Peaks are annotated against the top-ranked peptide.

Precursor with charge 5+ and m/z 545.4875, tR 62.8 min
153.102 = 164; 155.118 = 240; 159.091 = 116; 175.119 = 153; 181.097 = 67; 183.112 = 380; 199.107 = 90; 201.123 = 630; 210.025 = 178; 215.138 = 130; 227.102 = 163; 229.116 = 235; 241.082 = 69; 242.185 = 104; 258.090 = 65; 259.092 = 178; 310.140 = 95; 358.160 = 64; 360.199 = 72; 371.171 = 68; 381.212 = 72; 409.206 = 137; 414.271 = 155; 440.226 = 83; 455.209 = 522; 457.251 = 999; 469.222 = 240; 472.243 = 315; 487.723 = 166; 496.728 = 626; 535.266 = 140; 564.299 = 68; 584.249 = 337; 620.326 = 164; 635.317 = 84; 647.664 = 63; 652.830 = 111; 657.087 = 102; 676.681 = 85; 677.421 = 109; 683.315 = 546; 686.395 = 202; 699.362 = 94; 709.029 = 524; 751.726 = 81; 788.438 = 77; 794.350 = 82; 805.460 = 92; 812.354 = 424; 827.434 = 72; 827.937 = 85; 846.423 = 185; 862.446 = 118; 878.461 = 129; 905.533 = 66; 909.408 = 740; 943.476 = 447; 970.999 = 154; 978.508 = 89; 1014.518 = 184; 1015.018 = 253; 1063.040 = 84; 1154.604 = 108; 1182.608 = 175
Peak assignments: {"y1": 175.119, "y3": 360.199, "y4": 457.251, "y6": 686.395, "y7": 846.423, "y8": 943.476, "y8++": 472.243, "y14++": 827.434, "y16++": 970.999, "y16+++": 647.664, "y17++": 1014.518, "y17+++": 676.681, "y18++": 1063.040, "y18+++": 709.029, "y19+++": 751.726, "b2": 229.116, "b3": 358.160, "b20++": 1182.608, "y4-NH3": 440.226, "a2": 201.123, "internal PSW": 371.171, "Imm-W": 159.091, "y14++ iso1": 827.937, "y17++ iso1": 1015.018}
Putative peptide: VEEIKPSWTARPIC(+57.02)LPC(+57.02)TKPANR
Probability: 99%
Could also be: none close
Theoretical neutral mass: 2722.4047 Da
Explained intensity: 41%
Backbone bonds with an ion: 13 of 22
From protein: C3/C5 convertase (si:ch1073-280e3.1, A0A1S3NRD5)
Position in protein: 622-644
Species: Salmo salar
Precursor neutral mass: 2722.401 Da
Residues the ladder does not order: V1-E2, W8-T9, A10-L15, T18-K19, A21-N22

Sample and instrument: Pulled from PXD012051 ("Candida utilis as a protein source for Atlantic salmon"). The sample derives from Salmo salar. Conditions of this sample: material: blood plasma. Enzyme: trypsin. Spectrometer: Q Exactive.